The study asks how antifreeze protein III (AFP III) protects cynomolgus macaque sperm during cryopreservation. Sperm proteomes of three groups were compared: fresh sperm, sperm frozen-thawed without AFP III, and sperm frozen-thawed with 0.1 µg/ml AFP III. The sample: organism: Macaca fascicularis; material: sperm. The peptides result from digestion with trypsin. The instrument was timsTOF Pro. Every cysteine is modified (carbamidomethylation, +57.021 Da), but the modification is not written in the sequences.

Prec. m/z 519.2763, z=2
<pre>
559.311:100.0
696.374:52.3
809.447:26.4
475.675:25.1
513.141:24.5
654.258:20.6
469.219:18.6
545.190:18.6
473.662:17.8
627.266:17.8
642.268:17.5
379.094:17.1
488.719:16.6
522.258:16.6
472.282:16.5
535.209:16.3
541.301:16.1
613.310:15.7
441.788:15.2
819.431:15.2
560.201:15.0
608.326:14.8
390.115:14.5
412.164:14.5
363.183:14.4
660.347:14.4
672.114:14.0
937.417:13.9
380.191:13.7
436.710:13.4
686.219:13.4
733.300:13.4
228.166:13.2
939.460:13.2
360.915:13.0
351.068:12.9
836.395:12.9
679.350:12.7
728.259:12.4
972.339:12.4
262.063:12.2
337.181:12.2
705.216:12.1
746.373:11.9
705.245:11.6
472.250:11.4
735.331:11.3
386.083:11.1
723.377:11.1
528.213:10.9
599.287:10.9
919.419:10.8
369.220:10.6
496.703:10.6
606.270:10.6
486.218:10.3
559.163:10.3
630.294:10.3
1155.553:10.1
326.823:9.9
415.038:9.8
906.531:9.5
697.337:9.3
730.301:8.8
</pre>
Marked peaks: 472.282 y4 | 559.311 y5 +S | 696.374 y6 +H | 809.447 y7 +L | 906.531 y8 +P | 541.301 y5-H2O | 679.350 y6-NH3
Assignment: MPLHSPLSR
Reliability: near certain, 99%
Mods: none
Calculated monoisotopic mass: 1036.5488 Da
Precursor mass error: -10.3 ppm
Bonds covered: 5 of 8
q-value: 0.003
Termini: one end was not made by the enzyme
Residues the ladder does not order: P6-R9